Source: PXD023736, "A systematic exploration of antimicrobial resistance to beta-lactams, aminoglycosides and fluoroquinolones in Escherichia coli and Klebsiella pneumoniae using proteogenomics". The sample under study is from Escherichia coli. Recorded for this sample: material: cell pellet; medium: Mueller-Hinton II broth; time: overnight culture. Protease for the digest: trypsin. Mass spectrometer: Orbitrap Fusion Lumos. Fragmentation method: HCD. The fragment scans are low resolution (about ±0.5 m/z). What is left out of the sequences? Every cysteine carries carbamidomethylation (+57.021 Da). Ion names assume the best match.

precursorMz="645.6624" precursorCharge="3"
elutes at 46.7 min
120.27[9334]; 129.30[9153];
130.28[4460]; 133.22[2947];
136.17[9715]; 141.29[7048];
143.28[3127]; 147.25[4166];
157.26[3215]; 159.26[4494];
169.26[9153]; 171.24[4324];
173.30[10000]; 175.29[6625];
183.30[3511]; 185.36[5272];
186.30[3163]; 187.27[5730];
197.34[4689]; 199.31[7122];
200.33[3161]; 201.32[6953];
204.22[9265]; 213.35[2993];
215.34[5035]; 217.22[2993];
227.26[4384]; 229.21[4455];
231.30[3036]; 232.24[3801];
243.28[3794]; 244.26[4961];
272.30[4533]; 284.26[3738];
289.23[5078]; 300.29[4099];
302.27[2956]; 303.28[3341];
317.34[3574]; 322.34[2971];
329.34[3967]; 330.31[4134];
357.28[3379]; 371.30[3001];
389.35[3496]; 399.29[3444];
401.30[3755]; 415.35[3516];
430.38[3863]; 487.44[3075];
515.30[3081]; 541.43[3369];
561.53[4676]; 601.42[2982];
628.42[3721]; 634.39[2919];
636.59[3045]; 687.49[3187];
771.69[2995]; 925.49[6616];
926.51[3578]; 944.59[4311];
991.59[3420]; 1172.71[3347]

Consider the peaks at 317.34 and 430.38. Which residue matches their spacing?
They sit 113.04 apart, and that matches leucine or isoleucine (L/I) (residue mass 113.08).

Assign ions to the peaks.
147.25 y1 +K | 317.34 y3 +GL | 430.38 y4 +L | 687.49 y6 +KE | 944.59 y9 +DAA | 1172.71 y11 +DL | 636.59 y12 2+ +V | 232.24 b2 +CA | 289.23 b3 +G | 133.22 a1 | 204.22 a2 | 120.27 immonium F

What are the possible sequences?
1. CAGFNNVDLDAAKELGLK, probability 99%

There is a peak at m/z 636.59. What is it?
Ion y12 2+ is the peak at m/z 636.59: the last 12 residues (VDLDAAKELGLK), charge 2+.

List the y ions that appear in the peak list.
y1, y3, y4, y6, y9, y11 and y12.

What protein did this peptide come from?
D-lactate dehydrogenase (ldhA, P52643), residues 76 to 93.